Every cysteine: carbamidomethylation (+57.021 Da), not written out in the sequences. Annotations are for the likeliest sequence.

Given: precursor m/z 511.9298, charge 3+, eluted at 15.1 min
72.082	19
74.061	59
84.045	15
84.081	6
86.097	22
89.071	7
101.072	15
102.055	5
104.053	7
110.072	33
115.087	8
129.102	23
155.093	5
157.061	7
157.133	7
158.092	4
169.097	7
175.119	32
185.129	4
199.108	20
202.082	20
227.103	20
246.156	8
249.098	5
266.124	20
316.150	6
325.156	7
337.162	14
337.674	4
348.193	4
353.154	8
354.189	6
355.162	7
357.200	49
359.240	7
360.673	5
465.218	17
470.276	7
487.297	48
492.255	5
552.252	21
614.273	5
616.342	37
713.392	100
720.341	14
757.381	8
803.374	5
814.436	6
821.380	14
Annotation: 74.061 = imm T | 84.045 = imm E-H2O | 86.097 = imm L/I | 101.072 = imm Q | 102.055 = imm E | 110.072 = imm H | 157.133 = internal-LA-CO | 158.092 = y1-NH3 | 169.097 = internal-PA | 175.119 = y1 | 185.129 = internal-LA | 199.108 = internal-TP | 227.103 = internal-PE | 246.156 = y2 | 266.124 = internal-QH | 316.150 = b6-H2O^2+ | 325.156 = b6^2+ | 337.162 = b3 | 348.193 = y6-H2O^2+ | 353.154 = internal-HQS | 355.162 = internal-PEQ | 357.200 = y6^2+ | 359.240 = y3 | 360.673 = b7^2+ | 465.218 = b4 | 470.276 = y4-NH3 | 487.297 = y4 | 552.252 = b5 | 616.342 = y5 | 713.392 = y6 | 720.341 = b7 | 803.374 = b8-H2O | 814.436 = y7
Peptide candidates:
  AQHQSPATPEQLAR, probability 0.99
PTMs: none | Theoretical neutral mass: 1532.7696 Da | Explained intensity: 81% | Protein: SMc04008-like domain-containing protein (CCNA_01566, A0A0H3C8A5) | Taxon: Caulobacter vibrioides | Observed mass: 1532.768 Da | Order not fixed by the main ion series: A1-H3

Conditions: The sample was sourced from Caulobacter vibrioides. The sample: strain: NA1000 derivative; material: cells; extract: anti-FLAG co-immunoprecipitation after formaldehyde crosslinking. Cleavage enzyme: trypsin. Fragment spectra were generated by HCD and measured on Q Exactive Plus.